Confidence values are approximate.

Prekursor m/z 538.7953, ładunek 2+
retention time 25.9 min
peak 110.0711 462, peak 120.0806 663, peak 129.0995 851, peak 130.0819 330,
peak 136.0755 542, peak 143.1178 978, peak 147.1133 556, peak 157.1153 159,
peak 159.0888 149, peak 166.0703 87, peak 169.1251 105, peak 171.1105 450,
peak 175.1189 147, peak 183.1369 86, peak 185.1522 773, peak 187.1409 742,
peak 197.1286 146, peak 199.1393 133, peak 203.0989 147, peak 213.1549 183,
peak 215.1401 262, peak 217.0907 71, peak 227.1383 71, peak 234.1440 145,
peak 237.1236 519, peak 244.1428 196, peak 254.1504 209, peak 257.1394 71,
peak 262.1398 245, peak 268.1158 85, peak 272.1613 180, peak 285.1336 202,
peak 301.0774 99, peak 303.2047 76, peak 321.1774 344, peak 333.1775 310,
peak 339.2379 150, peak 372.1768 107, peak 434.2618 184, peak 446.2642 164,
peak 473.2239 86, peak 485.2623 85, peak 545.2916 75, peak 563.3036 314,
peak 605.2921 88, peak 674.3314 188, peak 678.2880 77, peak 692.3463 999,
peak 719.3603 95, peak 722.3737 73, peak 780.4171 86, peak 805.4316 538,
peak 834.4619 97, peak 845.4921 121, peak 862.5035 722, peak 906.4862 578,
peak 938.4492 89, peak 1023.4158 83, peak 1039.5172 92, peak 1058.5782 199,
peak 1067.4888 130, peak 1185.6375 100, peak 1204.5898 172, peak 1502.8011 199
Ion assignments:
692.3463	y6
143.1178	a2
906.4862	y8
147.1133	y1
805.4316	y7
171.1105	b2
321.1774	y3
563.3036	y5
254.1504	b3-H2O
674.3314	y6-H2O
434.2618	y4
272.1613	b3
234.1440	y2
372.1768	int LEE
473.2239	int TLEE
485.2623	int LEEI
545.2916	y5-H2O
Putative IDs:
#1 GLTLEEISSK (99%)
Molecular formula: C46H81N11O18; Matched intensity: 36%; Backbone bonds with an ion: 8 of 9; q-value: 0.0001; Neutral mass: 1075.576 Da; Residues whose order the peaks leave open: G1-L2
Probable co-eluting peptide: TYFHETDEFIADK/3 at m/z 539.25, with y2 262.1398, y3 333.1775, y4 446.2642, b5 678.2880, y6 722.3737, y8 938.4492, y9 1067.4888

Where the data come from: Enzyme used for proteolysis: trypsin.